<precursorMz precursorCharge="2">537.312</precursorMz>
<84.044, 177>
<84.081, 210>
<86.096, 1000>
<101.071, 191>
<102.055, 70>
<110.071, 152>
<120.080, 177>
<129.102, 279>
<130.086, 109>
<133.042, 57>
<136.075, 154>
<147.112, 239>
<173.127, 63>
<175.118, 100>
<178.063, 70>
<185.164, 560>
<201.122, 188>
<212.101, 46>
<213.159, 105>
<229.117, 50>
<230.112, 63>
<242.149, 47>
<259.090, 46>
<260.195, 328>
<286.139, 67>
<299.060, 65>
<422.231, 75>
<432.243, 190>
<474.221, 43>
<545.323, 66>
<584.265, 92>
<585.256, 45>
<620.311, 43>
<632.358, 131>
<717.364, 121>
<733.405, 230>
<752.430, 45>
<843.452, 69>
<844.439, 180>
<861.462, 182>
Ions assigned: 147.112: y1 +K, 260.195: y2 +I, 432.243: y4 +GD, 545.323: y5 +I, 632.358: y6 +S, 733.405: y7 +T, 861.462: y8 +Q, 213.159: b2 +VI, 129.102: y1-H2O, 130.086: y1-NH3, 843.452: y8-H2O, 844.439: y8-NH3, 422.231: y8-H2O 2+, 185.164: a2, 173.127: int(SI-CO), 201.122: int(SI), 212.101: int(QT-H2O), 229.117: int(DI), 230.112: int(QT), 242.149: int(IQ), 286.139: int(IGD), 84.044: Imm-Q-NH3, 84.081: Imm-K-NH3, 86.096: Imm-L/I, 101.071: Imm-Q
Candidate: VIQTSIGDIK
Confidence: 0.99
Modifications: none; Chemical formula: C47H84N12O16; Bond coverage: 7 of 9; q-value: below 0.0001; Protein's organism: Mytilus edulis; Observed mass: 1072.609 Da

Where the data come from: Species: Mytilus edulis. Recorded for this sample: material: digestive gland mitochondria; extract: phosphoprotein enrichment; treatment: normoxic control. Enzyme: trypsin. Note that the instrument was Q Exactive.